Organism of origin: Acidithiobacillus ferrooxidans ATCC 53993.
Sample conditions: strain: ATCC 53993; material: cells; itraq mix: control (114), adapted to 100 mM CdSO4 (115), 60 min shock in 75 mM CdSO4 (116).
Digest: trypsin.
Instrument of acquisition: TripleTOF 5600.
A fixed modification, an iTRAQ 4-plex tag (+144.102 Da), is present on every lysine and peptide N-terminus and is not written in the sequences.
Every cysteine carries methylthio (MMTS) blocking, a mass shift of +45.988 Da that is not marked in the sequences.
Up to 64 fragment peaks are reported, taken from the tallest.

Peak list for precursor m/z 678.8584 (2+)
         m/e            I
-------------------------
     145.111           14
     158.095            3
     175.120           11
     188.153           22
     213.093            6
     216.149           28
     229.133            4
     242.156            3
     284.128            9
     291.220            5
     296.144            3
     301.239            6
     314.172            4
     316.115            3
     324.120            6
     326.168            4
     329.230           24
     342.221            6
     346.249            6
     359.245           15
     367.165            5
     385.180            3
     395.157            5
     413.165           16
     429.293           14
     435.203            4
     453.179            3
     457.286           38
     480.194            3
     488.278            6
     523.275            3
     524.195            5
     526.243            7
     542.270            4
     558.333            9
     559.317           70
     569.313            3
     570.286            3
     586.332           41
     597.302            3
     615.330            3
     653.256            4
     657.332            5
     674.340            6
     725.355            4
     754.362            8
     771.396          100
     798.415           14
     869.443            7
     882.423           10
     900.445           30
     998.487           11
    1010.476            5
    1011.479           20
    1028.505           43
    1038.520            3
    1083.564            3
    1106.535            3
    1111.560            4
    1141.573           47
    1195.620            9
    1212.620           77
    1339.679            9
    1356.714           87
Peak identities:
- 158.095: y1-NH3
- 175.120: y1
- 188.153: a1
- 216.149: b1
- 229.133: y2-NH3
- 301.239: a2
- 314.172: internal AEL
- 316.115: internal DAE
- 329.230: b2
- 359.245: y3
- 413.165: internal EPDA
- 429.293: a3
- 457.286: b3
- 488.278: y4
- 558.333: a4
- 559.317: y5
- 569.313: b4-NH3
- 586.332: b4
- 657.332: y6-NH3
- 674.340: y6
- 754.362: y7-NH3
- 771.396: y7
- 798.415: b6
- 869.443: b7
- 882.423: y8-H2O
- 900.445: y8
- 998.487: b8
- 1010.476: y9-H2O
- 1011.479: y9-NH3
- 1028.505: y9
- 1111.560: b9
- 1141.573: y10
- 1356.714: p
Candidates, best first:
  ALQEPDAELAR | very high, 99%
Mods: only the fixed ones | Formula: C55[13C]3H97N16[15N]O20 | Calculated mass: 1355.7167 Da | Precursor mass error: -10.6 ppm | Share of listed intensity explained: 76% | Cleavages seen: 10 of 10 | Species: Acidithiobacillus ferrooxidans | Neutral mass: 1355.702 Da